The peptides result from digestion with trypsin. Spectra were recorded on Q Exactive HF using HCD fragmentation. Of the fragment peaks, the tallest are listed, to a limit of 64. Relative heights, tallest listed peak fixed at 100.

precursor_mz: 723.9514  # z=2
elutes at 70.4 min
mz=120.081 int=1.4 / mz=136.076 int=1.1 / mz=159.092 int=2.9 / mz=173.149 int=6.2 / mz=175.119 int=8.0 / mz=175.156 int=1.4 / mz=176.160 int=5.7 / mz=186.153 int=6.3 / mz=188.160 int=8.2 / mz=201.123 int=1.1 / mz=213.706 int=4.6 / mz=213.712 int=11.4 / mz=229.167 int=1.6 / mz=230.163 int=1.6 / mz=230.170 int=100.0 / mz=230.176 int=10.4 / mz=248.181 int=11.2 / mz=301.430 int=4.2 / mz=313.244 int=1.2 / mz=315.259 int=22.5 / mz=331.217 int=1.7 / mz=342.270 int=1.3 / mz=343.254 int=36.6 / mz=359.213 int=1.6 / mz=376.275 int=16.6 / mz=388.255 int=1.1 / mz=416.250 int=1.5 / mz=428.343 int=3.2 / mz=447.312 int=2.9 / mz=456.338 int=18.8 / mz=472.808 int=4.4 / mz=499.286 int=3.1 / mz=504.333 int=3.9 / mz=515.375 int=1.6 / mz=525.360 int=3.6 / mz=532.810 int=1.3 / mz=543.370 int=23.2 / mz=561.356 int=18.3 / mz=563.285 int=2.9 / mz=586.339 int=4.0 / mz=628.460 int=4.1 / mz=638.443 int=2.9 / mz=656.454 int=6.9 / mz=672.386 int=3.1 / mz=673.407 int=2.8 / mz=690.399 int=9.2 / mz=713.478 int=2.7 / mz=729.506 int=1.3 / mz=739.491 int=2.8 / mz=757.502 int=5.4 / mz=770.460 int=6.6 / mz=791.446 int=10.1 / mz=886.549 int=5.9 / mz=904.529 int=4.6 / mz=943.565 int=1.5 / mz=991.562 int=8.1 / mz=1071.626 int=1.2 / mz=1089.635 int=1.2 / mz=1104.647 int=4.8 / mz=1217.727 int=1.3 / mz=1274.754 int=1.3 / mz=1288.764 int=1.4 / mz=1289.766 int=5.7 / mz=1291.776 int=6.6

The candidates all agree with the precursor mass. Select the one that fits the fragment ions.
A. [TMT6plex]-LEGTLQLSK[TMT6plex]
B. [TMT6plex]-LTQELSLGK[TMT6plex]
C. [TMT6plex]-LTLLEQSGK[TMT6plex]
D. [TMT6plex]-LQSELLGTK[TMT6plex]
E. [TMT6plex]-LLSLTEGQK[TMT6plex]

E
The matched b and y ions number 4 for A, 4 for B, 4 for C, 4 for D and 16 for E.

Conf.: very strong
Peak assignments:
| m/z | ion |
|---|---|
| 201.123 | int(LS) |
| 230.170 | tag ion |
| 315.259 | a1 |
| 343.254 | b1 |
| 376.275 | y1 |
| 428.343 | a2 |
| 456.338 | b2 |
| 504.333 | y2 |
| 515.375 | a3 |
| 525.360 | b3-H2O |
| 543.370 | b3 |
| 561.356 | y3 |
| 628.460 | a4 |
| 638.443 | b4-H2O |
| 656.454 | b4 |
| 672.386 | y4-H2O |
| 690.399 | y4 |
| 729.506 | a5 |
| 739.491 | b5-H2O |
| 757.502 | b5 |
| 791.446 | y5 |
| 886.549 | b6 |
| 904.529 | y6 |
| 943.565 | b7 |
| 991.562 | y7 |
| 1071.626 | b8 |
| 1104.647 | y8 |